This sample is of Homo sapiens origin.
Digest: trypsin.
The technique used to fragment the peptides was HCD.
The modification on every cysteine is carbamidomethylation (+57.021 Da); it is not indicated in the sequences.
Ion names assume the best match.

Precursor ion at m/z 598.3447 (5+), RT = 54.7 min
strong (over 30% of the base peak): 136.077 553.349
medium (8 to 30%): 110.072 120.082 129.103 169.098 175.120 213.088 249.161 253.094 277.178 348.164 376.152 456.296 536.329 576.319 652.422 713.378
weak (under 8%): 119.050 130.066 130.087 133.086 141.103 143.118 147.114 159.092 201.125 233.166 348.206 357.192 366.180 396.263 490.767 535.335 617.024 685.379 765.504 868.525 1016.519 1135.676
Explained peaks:
- y1 +R, 175.120
- y4 +PAL, 456.296
- y5 +P, 553.349
- y5^2, 277.178
- y6 +V, 652.422
- y7 +L, 765.504
- b2 +HD, 253.094
- b3 +L, 366.180
- b5 +PL, 576.319
- b6 +H, 713.378
- b6^2, 357.192
- b9^2 +PAV, 490.767
- a6, 685.379
- int(PA-CO), 141.103
- int(PA), 169.098
- int(PD), 213.088
- int(PLH), 348.206
- int(PDY), 376.152
- Imm-H, 110.072
- Imm-Y, 136.077
Likeliest peptide: HDLPLHPAVVKPHLGHVPDYLVPPALR
How sure: 90%
Molecular formula: C141H219N39O33; Monoisotopic mass: 2986.6658 Da; Error: +7.1 ppm; Matched intensity: 73%; Backbone bonds with an ion: 10 of 26; Protein: Probable ATP-dependent RNA helicase DDX56 (DDX56, Q9NY93); Residues: 476-502; Species: Homo sapiens; Residues the ladder does not order: H1-D2, P4-L5, P7-V9, V10-Y20, P24-L26